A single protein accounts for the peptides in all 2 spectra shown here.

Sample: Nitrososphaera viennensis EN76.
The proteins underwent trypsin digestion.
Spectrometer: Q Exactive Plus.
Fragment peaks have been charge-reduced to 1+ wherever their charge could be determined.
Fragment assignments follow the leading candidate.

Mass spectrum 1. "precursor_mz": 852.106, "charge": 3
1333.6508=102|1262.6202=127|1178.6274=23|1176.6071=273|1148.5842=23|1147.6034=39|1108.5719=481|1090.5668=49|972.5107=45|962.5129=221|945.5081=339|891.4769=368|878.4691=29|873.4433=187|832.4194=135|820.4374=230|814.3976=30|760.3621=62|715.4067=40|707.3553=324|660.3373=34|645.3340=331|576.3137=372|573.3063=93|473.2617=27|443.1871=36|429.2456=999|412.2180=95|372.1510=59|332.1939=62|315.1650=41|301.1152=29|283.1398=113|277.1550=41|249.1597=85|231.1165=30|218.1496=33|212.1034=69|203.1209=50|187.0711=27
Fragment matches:
187.07: internal-AD
203.12: a2
212.10: internal-PN
218.15: y2
231.12: b2
249.16: internal-LY-CO
277.16: internal-LY
283.14: internal-PNA
301.12: internal-DGQ
315.17: y3-NH3
332.19: y3
372.15: internal-ADGQ
412.22: y4-NH3
429.25: y4
473.26: b9++
573.31: b5
576.31: y5
660.34: b6
707.36: y6
820.44: y7
832.42: b8
891.48: y8
945.51: b9
962.51: y9
1090.57: y10
1108.57: b10
1147.60: y11
1262.62: y12
1333.65: y13
Peptide call: MVDKVSTALYIADGQAAIMFPNAK (prob. 99%)

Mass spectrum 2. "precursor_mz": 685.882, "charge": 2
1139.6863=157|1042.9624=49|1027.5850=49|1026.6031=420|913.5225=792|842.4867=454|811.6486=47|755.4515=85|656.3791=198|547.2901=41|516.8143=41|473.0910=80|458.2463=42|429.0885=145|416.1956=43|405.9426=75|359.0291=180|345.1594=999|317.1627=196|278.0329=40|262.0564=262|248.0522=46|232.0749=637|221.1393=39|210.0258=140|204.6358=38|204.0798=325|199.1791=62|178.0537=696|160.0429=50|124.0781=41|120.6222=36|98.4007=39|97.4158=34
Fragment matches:
204.08: a2
232.07: b2
317.16: a3
345.16: b3
458.25: b4
656.38: y6
755.45: y7
842.49: y8
913.52: y9
1026.60: y10
1139.69: y11
Peptide call: C(+57.02)AIIASVANRPAK (prob. 99%)

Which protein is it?
Putative Transcriptional regulator (NVIE_014200, A0A060HK38).

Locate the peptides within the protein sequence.
CAIIASVANRPAK (23-35), MVDKVSTALYIADGQAAIMFPNAK (202-225).

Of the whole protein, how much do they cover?
They cover 37 of 267 residues (14%).